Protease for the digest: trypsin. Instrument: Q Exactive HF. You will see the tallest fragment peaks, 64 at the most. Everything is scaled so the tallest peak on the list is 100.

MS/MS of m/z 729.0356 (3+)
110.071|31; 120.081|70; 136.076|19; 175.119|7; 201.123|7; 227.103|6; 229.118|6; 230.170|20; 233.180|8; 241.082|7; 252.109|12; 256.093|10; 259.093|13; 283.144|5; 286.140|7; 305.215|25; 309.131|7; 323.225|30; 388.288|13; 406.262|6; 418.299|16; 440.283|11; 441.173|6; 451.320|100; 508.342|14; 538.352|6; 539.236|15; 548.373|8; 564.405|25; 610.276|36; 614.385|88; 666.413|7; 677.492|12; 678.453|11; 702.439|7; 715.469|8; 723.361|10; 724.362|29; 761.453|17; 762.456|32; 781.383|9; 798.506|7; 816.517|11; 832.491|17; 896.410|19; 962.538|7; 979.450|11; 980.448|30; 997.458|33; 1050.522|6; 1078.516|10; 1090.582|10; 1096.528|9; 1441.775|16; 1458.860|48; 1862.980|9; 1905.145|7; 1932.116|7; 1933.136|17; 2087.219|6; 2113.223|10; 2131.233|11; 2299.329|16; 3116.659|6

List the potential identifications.
NHGMVALGDTVEEAFYK(tmtpro) (0.99)

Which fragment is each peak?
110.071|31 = H immonium; 120.081|70 = F immonium; 136.076|19 = Y immonium; 175.119|7 = none; 201.123|7 = int. TV; 227.103|6 = none; 229.118|6 = int. VE; 230.170|20 = none; 233.180|8 = none; 241.082|7 = int. EE-H2O; 252.109|12 = b2; 256.093|10 = none; 259.093|13 = int. EE; 283.144|5 = none; 286.140|7 = int. LGD; 305.215|25 = cleaved tag; 309.131|7 = b3; 323.225|30 = none; 388.288|13 = none; 406.262|6 = none; 418.299|16 = none; 440.283|11 = none; 441.173|6 = none; 451.320|100 = y1; 508.342|14 = none; 538.352|6 = none; 539.236|15 = b5; 548.373|8 = none; 564.405|25 = none; 610.276|36 = b6; 614.385|88 = y2; 666.413|7 = none; 677.492|12 = none; 678.453|11 = none; 702.439|7 = none; 715.469|8 = none; 723.361|10 = b7; 724.362|29 = none; 761.453|17 = y3; 762.456|32 = none; 781.383|9 = none; 798.506|7 = none; 816.517|11 = none; 832.491|17 = y4; 896.410|19 = none; 962.538|7 = none; 979.450|11 = none; 980.448|30 = none; 997.458|33 = none; 1050.522|6 = none; 1078.516|10 = none; 1090.582|10 = y6; 1096.528|9 = none; 1441.775|16 = none; 1458.860|48 = none; 1862.980|9 = none; 1905.145|7 = none; 1932.116|7 = none; 1933.136|17 = none; 2087.219|6 = none; 2113.223|10 = none; 2131.233|11 = none; 2299.329|16 = none; 3116.659|6 = none

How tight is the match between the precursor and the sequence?
Calc. m/z 729.0355, error +0.2 ppm.